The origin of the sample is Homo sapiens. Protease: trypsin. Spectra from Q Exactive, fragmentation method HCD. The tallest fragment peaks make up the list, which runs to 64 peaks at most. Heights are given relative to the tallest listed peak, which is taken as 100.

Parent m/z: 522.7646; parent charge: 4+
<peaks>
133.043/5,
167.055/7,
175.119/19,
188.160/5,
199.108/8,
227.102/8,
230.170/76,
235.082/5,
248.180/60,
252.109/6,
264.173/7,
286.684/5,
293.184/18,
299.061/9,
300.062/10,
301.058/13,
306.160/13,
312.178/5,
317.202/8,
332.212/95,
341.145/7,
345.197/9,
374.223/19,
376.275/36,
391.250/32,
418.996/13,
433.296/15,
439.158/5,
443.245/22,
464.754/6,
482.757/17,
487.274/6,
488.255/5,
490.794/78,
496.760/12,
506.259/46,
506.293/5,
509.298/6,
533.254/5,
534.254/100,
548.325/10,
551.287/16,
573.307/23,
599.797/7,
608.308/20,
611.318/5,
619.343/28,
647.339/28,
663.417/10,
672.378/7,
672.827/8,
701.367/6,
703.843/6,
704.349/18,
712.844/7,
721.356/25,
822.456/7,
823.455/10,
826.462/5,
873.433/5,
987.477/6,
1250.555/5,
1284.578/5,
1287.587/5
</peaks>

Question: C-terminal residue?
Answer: The residue is lysine (K).

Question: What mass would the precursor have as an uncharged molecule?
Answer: Multiplying (m/z − 1.00728) by 4 gives a neutral mass of 2087.029 Da.

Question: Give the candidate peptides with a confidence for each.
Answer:
  (+229.16)-SGC(+57.02)IPENHGEDMRK(+229.16), 0.99

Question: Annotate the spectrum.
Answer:
133.04  imm C(cam)
199.11  PE-CO internal
227.10  PE internal
230.17  whole tag
252.11  NH internal
317.20  b1
332.21  y3(2+)
341.15  PEN internal
374.22  b2
376.28  y1
439.16  HGED internal
482.76  y6(2+)
506.26  a3
534.25  b3
551.29  y7(2+)
599.80  y8-NH3(2+)
608.31  y8(2+)
619.34  a4
647.34  b4
663.42  y3
672.83  y9(2+)
712.84  y10-NH3(2+)
721.36  y10(2+)
873.43  b6
987.48  b7